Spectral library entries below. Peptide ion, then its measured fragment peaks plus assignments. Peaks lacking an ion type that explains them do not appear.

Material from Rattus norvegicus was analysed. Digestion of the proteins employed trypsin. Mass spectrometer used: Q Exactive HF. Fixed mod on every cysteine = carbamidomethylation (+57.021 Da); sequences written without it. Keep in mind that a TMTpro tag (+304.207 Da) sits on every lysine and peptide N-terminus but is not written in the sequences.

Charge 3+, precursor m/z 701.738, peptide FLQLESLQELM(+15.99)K
m/z 120.081 I 6.8 (immonium F)
m/z 305.214 I 5.2 (intact tag)
m/z 371.192 I 4.3 (internal-QLE)
m/z 451.320 I 9.3 (y1)
m/z 452.282 I 9.7 (b1)
m/z 565.367 I 12.3 (b2)
m/z 806.510 I 96.6 (b4)
m/z 935.552 I 22.2 (b5)
m/z 1004.573 I 100.0 (b6-H2O)
m/z 1022.584 I 63.1 (b6)
m/z 1107.670 I 2.7 (a7)
m/z 1117.659 I 28.8 (b7-H2O)
m/z 1135.670 I 7.8 (b7)
Estimated probability: 99%

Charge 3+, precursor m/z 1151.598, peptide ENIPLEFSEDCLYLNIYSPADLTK
m/z 120.081 I 6.4 (immonium F)
m/z 136.076 I 7.4 (immonium Y)
m/z 200.139 I 4.0 (internal-NI-CO)
m/z 228.134 I 6.3 (internal-NI)
m/z 249.160 I 3.2 (internal-LY-CO)
m/z 277.154 I 3.6 (internal-LY)
m/z 284.124 I 5.4 (internal-PAD)
m/z 305.214 I 2.7 (intact tag)
m/z 332.108 I 2.7 (internal-SED)
m/z 340.186 I 7.9 (internal-PLE)
m/z 341.218 I 2.6 (internal-LNI)
m/z 391.197 I 5.2 (internal-YLN)
m/z 434.257 I 5.0 (b1)
m/z 451.320 I 20.7 (y1)
m/z 479.176 I 3.8 (internal-FSED)
m/z 487.254 I 3.0 (internal-PLEF)
m/z 492.139 I 2.4 (internal-SEDC)
m/z 504.281 I 2.8 (internal-LYLN)
m/z 548.300 I 14.7 (b2)
m/z 552.367 I 22.0 (y2)
m/z 633.389 I 13.9 (a3)
m/z 661.384 I 100.0 (b3)
m/z 665.451 I 18.4 (y3)
m/z 758.436 I 5.4 (b4)
m/z 780.478 I 12.8 (y4)
m/z 851.515 I 5.2 (y5)
m/z 871.520 I 26.8 (b5)
m/z 930.558 I 3.7 (y6-H2O)
m/z 948.568 I 66.4 (y6)
m/z 1000.562 I 61.3 (b6)
m/z 1017.591 I 3.0 (y7-H2O)
m/z 1035.600 I 36.7 (y7)
m/z 1147.631 I 40.1 (b7)
m/z 1180.653 I 3.2 (y8-H2O)
m/z 1198.663 I 41.7 (y8)
m/z 1216.651 I 5.8 (b8-H2O)
m/z 1234.663 I 15.0 (b8)
m/z 1311.748 I 7.8 (y9)
m/z 1345.695 I 6.6 (b9-H2O)
m/z 1363.706 I 9.1 (b9)
m/z 1425.791 I 8.9 (y10)
m/z 1478.733 I 13.7 (b10)
m/z 1538.873 I 3.6 (y11)
m/z 1638.763 I 5.3 (b11)
m/z 1751.848 I 7.8 (b12)
m/z 1914.915 I 3.5 (b13)
m/z 2255.122 I 9.1 (b16)
Estimated probability: 99%

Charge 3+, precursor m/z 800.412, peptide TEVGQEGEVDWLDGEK
m/z 159.092 I 77.7 (immonium W)
m/z 186.087 I 9.8 (internal-GQ)
m/z 187.071 I 14.9 (internal-EG)
m/z 298.103 I 12.9 (internal-EGE-H2O)
m/z 305.215 I 12.8 (intact tag)
m/z 315.130 I 7.6 (internal-GQE)
m/z 316.114 I 6.9 (internal-EGE)
m/z 406.262 I 10.0 (b1)
m/z 451.320 I 74.8 (y1)
m/z 535.305 I 31.4 (b2)
m/z 580.363 I 13.9 (y2)
m/z 606.379 I 5.4 (a3)
m/z 616.362 I 5.9 (b3-H2O)
m/z 634.374 I 66.6 (b3)
m/z 637.384 I 64.5 (y3)
m/z 691.395 I 32.9 (b4)
m/z 734.400 I 10.0 (y4-H2O)
m/z 752.411 I 100.0 (y4)
m/z 791.461 I 8.1 (a5)
m/z 819.453 I 63.1 (b5)
m/z 847.484 I 5.3 (y5-H2O)
m/z 865.495 I 40.5 (y5)
m/z 920.500 I 5.7 (a6)
m/z 948.496 I 56.6 (b6)
m/z 988.491 I 4.7 (b7-NH3)
m/z 1005.517 I 28.4 (b7)
m/z 1051.574 I 11.7 (y6)
m/z 1106.565 I 7.8 (a8)
m/z 1116.550 I 6.6 (b8-H2O)
m/z 1134.560 I 58.6 (b8)
m/z 1166.601 I 15.9 (y7)
m/z 1233.629 I 15.1 (b9)
m/z 1330.642 I 6.1 (b10-H2O)
m/z 1348.656 I 74.2 (b10)
m/z 1534.735 I 14.5 (b11)
Estimated probability: 99%

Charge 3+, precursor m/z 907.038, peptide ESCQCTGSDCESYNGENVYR
m/z 136.076 I 15.5 (immonium Y)
m/z 159.076 I 5.7 (internal-TG)
m/z 175.119 I 24.4 (y1)
m/z 262.085 I 7.6 (internal-CT)
m/z 276.065 I 5.9 (internal-DC)
m/z 290.080 I 9.9 (internal-CE)
m/z 321.155 I 5.7 (y2-NH3)
m/z 338.182 I 32.6 (y2)
m/z 434.257 I 36.2 (b1)
m/z 437.251 I 9.5 (y3)
m/z 503.279 I 7.5 (b2-H2O)
m/z 521.289 I 29.1 (b2)
m/z 551.293 I 29.2 (y4)
m/z 653.325 I 12.0 (a3)
m/z 663.309 I 18.1 (b3-H2O)
m/z 680.338 I 8.5 (y5)
m/z 681.319 I 59.6 (b3)
m/z 737.357 I 59.1 (y6)
m/z 781.383 I 20.6 (a4)
m/z 809.377 I 100.0 (b4)
m/z 834.370 I 12.0 (y7-NH3)
m/z 851.400 I 75.7 (y7)
m/z 941.413 I 18.6 (a5)
m/z 969.408 I 55.7 (b5)
m/z 997.436 I 7.6 (y8-NH3)
m/z 1014.463 I 53.1 (y8)
m/z 1042.461 I 6.2 (a6)
m/z 1070.456 I 25.8 (b6)
m/z 1084.471 I 12.2 (y9-NH3)
m/z 1101.495 I 95.8 (y9)
m/z 1109.461 I 9.2 (b7-H2O)
m/z 1127.478 I 18.7 (b7)
m/z 1196.497 I 6.6 (b8-H2O)
m/z 1213.522 I 6.3 (y10-NH3)
m/z 1214.511 I 15.6 (b8)
m/z 1230.538 I 38.5 (y10)
m/z 1311.525 I 6.9 (b9-H2O)
m/z 1329.537 I 19.7 (b9)
m/z 1390.569 I 34.4 (y11)
m/z 1505.596 I 23.9 (y12)
m/z 1592.627 I 11.8 (y13)
m/z 1631.633 I 7.1 (y14-H2O)
m/z 1649.649 I 25.4 (y14)
m/z 1750.695 I 8.7 (y15)
Estimated probability: 99%